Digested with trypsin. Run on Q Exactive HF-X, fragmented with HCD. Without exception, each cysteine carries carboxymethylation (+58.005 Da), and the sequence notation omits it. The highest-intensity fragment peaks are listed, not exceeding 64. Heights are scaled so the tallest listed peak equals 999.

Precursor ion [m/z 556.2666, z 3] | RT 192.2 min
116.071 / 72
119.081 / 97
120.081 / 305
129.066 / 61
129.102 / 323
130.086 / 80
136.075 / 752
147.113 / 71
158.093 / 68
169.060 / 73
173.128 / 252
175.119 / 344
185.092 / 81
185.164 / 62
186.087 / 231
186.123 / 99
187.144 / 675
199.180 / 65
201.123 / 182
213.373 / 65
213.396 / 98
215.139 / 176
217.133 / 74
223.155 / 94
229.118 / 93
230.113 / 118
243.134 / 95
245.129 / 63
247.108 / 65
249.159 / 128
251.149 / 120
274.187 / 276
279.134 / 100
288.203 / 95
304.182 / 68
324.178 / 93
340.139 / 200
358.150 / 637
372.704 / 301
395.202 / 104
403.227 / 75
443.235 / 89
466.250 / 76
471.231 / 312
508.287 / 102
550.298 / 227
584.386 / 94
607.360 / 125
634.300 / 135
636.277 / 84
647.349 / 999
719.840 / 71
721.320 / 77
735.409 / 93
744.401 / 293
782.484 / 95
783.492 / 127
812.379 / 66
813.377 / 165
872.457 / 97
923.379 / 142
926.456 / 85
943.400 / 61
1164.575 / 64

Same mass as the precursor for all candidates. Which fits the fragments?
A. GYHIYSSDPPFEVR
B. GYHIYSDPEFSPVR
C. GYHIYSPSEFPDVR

A

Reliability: 0.99
Peak identities:
m/z 120.081: imm(F)
m/z 136.075: imm(Y)
m/z 158.093: y1-NH3
m/z 175.119: y1
m/z 201.123: internal EV-CO
m/z 217.133: internal PF-CO
m/z 223.155: internal HI-CO
m/z 229.118: internal EV
m/z 245.129: internal PF
m/z 251.149: internal HI
m/z 274.187: y2
m/z 324.178: y5 2+
m/z 340.139: b3-H2O
m/z 358.150: b3
m/z 372.704: y6 2+
m/z 403.227: y3
m/z 443.235: a4
m/z 471.231: b4
m/z 550.298: y4
m/z 634.300: b5
m/z 647.349: y5
m/z 721.320: b6
m/z 744.401: y6
m/z 923.379: b8